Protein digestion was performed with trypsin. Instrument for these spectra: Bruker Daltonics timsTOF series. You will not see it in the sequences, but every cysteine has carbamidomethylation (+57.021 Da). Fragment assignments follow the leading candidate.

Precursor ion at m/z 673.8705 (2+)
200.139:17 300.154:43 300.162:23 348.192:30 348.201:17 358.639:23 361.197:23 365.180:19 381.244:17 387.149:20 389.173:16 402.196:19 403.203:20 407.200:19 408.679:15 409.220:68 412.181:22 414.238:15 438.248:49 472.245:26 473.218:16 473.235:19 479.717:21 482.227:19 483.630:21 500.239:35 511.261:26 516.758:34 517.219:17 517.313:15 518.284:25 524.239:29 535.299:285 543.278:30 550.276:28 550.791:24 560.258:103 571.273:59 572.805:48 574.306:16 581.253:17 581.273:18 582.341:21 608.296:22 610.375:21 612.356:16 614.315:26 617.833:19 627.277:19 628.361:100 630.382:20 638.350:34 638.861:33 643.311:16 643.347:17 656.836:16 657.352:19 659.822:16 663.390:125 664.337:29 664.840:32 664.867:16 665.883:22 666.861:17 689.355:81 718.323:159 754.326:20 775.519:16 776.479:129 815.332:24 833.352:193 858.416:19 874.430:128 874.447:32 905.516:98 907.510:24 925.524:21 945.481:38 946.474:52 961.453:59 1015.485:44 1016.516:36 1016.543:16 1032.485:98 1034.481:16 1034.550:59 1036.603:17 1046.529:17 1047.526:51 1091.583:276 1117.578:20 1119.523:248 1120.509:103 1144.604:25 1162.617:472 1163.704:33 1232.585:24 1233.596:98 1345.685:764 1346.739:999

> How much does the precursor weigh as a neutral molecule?
1345.726 Da, the result of (m/z minus 1.00728) times 2.

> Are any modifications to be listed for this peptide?
No, nothing to report.

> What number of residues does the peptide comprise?
It contains 13 residues.

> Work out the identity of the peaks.
438.25 → y4
535.30 → y5
663.39 → y6
776.48 → y7
905.52 → y8
1034.55 → y9
1091.58 → y10
1162.62 → y11
638.35 → y12 2+
571.27 → b6
1016.54 → y9-H2O
1144.60 → y11-H2O
572.81 → y11-H2O 2+
543.28 → a6
664.87 → p-H2O 2+
1346.74 → p
387.15 → AGEE internal

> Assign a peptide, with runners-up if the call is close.
ALAGEEIKPGPHK [0.99]

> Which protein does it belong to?
Cysteine synthase A (cysK, P0ABK6, Escherichia coli), residues 214 to 226.

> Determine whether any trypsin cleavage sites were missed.
Missed cleavages: none.